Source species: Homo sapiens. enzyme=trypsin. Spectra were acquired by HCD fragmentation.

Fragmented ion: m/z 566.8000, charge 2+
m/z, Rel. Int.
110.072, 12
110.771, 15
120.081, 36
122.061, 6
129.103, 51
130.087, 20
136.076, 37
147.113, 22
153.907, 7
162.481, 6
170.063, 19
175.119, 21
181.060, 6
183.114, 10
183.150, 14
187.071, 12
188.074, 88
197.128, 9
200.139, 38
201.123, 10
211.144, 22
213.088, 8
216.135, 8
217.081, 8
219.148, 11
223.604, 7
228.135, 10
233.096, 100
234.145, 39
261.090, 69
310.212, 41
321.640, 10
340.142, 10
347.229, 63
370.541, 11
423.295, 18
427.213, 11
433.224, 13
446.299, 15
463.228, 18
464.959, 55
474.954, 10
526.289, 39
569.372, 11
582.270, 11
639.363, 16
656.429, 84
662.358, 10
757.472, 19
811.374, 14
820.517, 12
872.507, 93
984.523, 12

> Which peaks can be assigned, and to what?
| m/z | ion |
|---|---|
| 147.113 | y1+ +K |
| 234.145 | y2+ +S |
| 347.229 | y3+ +I |
| 446.299 | y4+ +V |
| 656.429 | y6+ +PL |
| 757.472 | y7+ +T |
| 872.507 | y8+ +D |
| 261.090 | b2+ +ME |
| 129.103 | y1-H2O+ |
| 130.087 | y1-NH3+ |
| 216.135 | y2-H2O+ |
| 984.523 | y9-NH3+ |
| 233.096 | a2+ |
| 183.114 | internal IS-H2O |
| 183.150 | internal PL-CO |
| 201.123 | internal IS |
| 211.144 | internal PL |
| 217.081 | internal DT |
| 310.212 | internal PLV |
| 423.295 | internal PLVI |

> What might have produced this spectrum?
MEDTPLVISK
Probability correct: 99%
Other candidates: none

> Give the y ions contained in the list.
y1, y2, y3, y4, y6, y7 and y8.